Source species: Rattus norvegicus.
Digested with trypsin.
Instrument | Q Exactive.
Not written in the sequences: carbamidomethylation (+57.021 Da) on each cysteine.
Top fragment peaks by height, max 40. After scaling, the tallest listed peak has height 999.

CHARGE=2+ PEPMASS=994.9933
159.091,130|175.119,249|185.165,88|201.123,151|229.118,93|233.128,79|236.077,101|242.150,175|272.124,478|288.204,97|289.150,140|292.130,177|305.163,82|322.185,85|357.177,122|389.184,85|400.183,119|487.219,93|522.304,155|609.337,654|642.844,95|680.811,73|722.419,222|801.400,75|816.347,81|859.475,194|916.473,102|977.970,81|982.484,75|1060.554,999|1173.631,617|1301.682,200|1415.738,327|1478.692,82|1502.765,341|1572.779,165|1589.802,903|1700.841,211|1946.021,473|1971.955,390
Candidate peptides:
#1 [Carbamyl]-DLQSSNQLSNHISSLFR - fair
Fragment matches: 175.119: y1, 201.123: int. LS, 242.150: int. LQ, 272.124: b2, 305.163: y2-NH3, 322.185: y2, 400.183: b3, 487.219: b4, 522.304: y4, 609.337: y5, 642.844: y11-NH3++, 722.419: y6, 816.347: b7, 859.475: y7, 1060.554: y9, 1173.631: y10, 1301.682: y11, 1415.738: y12, 1502.765: y13, 1572.779: y14-NH3, 1589.802: y14, 1700.841: y15-NH3